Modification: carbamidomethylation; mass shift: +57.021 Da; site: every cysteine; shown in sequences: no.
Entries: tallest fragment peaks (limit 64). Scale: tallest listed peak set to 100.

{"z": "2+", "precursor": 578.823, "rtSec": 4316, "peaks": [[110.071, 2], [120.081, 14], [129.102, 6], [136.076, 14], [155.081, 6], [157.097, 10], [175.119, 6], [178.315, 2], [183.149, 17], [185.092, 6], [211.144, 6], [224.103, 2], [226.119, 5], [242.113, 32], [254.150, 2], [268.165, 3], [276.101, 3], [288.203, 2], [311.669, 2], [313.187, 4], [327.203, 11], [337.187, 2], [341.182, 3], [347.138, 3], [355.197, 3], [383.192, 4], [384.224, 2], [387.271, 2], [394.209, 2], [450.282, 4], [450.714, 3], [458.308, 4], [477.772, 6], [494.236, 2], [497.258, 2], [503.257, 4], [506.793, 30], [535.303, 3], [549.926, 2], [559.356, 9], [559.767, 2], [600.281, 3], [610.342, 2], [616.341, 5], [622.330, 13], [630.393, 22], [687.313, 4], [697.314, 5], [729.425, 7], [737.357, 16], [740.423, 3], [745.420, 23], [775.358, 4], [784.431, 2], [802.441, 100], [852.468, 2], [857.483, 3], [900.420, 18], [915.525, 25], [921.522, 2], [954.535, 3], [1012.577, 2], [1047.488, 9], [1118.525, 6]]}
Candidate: SGPLGDATAVLR
Assignment confidence: fairly high, 90%
Chemical formula: C49H85N15O17; Matched intensity: 60%; Cleavages seen: 11 of 11; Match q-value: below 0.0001; Precursor neutral mass: 1155.631 Da; Residues the ladder does not order: none
Fragment ions: internal GP (155.081) | y(1) (175.119) | internal PL-CO (183.149) | internal PL (211.144) | b(3)-H2O (224.103) | b(3) (242.113) | internal GPL (268.165) | y(2) (288.203) | a(4) (327.203) | b(4)-H2O (337.187) | b(4) (355.197) | internal PLGD (383.192) | y(3) (387.271) | b(5)-H2O (394.209) | y(4) (458.308) | y(10)^2 (506.793) | y(11)^2 (535.303) | y(5) (559.356) | y(6) (630.393) | y(7) (745.420) | y(8)-H2O (784.431) | y(8) (802.441) | y(9) (915.525) | y(10) (1012.577)

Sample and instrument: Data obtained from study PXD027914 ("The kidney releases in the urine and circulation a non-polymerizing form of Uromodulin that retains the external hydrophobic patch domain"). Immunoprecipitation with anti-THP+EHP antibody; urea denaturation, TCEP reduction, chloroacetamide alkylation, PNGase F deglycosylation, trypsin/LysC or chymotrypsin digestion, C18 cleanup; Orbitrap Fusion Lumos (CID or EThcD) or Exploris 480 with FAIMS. Conditions of this sample: organism: Homo sapiens; method: Orbitrap Fusion Lumos, trypsin digest, EThcD. Protease used: trypsin. Which fragmentation method? HCD.